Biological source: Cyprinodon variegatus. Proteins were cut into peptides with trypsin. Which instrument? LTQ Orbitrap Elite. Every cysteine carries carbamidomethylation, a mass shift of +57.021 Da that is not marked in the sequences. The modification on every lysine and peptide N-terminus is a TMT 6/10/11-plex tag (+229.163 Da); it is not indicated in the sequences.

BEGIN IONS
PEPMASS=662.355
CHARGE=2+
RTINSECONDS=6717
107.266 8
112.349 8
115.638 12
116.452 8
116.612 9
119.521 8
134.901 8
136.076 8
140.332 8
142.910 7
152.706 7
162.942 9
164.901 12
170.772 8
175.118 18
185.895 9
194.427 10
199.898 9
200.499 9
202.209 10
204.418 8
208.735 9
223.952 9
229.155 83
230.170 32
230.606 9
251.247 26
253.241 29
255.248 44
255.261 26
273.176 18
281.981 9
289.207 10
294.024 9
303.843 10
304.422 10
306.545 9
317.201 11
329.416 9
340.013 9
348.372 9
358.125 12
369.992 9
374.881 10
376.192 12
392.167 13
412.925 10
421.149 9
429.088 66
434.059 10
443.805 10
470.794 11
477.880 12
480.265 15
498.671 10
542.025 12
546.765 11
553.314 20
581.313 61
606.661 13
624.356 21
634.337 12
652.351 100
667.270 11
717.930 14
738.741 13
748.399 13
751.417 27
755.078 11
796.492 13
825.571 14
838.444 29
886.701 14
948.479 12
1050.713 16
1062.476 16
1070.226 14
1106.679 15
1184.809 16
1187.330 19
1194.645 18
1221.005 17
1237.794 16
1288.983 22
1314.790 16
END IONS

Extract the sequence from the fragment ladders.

The precursor is at m/z 662.355, its charge is 2+, and its neutral mass is 1322.695 Da.

b ladder from the N-terminus, baseline proton = 1.007:
b1 317.201: +316.194 = S with the terminal +229.16
b2 480.265: +163.064 = Y
b3 581.313: +101.048 = T
b4 652.351: +71.038 = A
b5 751.417: +99.066 = V
b6 838.444: +87.027 = S
Beyond the last b ion, up to the whole peptide (MH+, less water): 467.25 = a gap (residues unknown)

The steps fix SYTAVS<gap 467.25>, where a mass stands for residues that they leave open.

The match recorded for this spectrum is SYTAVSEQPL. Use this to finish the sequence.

EQPL weighs 467.238, for the gap of 467.25.
Calculated mass 1322.692 Da; observed 1322.695 Da.

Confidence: firm, 99%
Annotation:
  652.351 b4
  229.155 y2
  581.313 b3
  230.170 whole tag
  838.444 b6
  751.417 b5
  624.356 a4
  553.314 a3
  480.265 b2
  634.337 b4-H2O
  317.201 b1
  289.207 a1
  136.076 imm(Y)